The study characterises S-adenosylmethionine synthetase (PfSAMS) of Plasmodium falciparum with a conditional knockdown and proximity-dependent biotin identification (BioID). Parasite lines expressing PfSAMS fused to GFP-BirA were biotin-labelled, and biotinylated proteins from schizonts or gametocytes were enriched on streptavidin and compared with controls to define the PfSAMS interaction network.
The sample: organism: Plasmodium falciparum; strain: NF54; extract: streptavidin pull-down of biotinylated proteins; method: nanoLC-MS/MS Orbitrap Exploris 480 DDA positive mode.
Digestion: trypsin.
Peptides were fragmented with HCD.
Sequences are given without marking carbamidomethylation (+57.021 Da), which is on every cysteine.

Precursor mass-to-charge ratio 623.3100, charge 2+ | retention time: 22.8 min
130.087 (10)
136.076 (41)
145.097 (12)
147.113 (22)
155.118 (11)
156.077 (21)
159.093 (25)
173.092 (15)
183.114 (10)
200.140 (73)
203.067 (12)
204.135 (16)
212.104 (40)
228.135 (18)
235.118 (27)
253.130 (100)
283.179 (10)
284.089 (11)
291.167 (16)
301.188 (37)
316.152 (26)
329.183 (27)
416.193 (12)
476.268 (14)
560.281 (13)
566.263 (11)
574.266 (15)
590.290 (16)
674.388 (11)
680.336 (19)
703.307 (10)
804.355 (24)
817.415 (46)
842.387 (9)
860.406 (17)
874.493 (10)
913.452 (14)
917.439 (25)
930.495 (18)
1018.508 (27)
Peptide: ATGVITEASYPH (0.99)
Mods: none; Chemical formula: C55H84N14O19; Theoretical neutral mass: 1244.6037 Da; Precursor error: +1.4 ppm; Backbone bonds with an ion: 8 of 11; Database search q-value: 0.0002; Neutral mass: 1244.605 Da; Cleavage: one end was not made by the enzyme
Annotated peaks: [(136.08, "imm(Y)"), (145.10, "a2"), (156.08, "y1"), (173.09, "b2"), (212.10, "b3-H2O"), (235.12, "y2-H2O"), (253.13, "y2"), (301.19, "a4"), (329.18, "b4"), (416.19, "y3"), (574.27, "y5"), (703.31, "y6"), (804.36, "y7"), (917.44, "y8")]